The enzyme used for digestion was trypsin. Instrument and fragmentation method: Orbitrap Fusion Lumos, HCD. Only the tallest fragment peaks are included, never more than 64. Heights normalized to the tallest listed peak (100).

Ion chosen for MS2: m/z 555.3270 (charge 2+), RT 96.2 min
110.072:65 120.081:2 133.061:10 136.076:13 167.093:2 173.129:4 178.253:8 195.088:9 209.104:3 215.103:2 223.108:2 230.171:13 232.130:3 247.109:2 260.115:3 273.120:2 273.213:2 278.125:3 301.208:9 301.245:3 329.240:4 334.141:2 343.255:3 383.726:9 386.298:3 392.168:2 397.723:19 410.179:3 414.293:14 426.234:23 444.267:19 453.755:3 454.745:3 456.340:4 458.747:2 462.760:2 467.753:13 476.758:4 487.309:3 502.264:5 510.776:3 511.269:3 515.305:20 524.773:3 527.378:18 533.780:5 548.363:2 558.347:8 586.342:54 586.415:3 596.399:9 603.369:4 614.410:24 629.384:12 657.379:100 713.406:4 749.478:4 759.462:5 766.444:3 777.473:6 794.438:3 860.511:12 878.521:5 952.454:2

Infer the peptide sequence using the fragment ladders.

The precursor appears at m/z 555.3270 with charge 2+; its neutral mass is 1108.639 Da.

The b series goes from the N-terminus, and its starting value is a proton (1.007):
b1 301.208: +300.201 = A with the terminal +229.16
b2 414.293: +113.085 = L/I
b3 527.378: +113.085 = L/I
b4 614.410: +87.032 = S
b5 777.473: +163.063 = Y
b6 878.521: +101.048 = T
The last b ion falls 213.12 short of MH+ minus water, which corresponds to a gap that may be G + R, or N + V (this step gives no order)

Result: (tmt)-ALLSYT<213.12>, incomplete where a mass is shown. Each L may be isoleucine.

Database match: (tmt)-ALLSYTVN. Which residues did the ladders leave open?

213.12: VN, 213.111 by calculation
The whole peptide comes to 1108.633 Da, against 1108.639 measured.

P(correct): 99%
Interpreted peaks:
| m/z | ion |
|---|---|
| 614.410 | b(4) |
| 527.378 | b(3) |
| 414.293 | b(2) |
| 230.171 | tag ion |
| 136.076 | Imm-Y |
| 860.511 | b(6)-H2O |
| 133.061 | y(1) |
| 596.399 | b(4)-H2O |
| 301.208 | b(1) |
| 777.473 | b(5) |
| 759.462 | b(5)-H2O |
| 878.521 | b(6) |
| 749.478 | a(5) |
| 586.415 | a(4) |
| 232.130 | y(2) |
| 386.298 | a(2) |
| 273.213 | a(1) |
| 215.103 | y(2)-NH3 |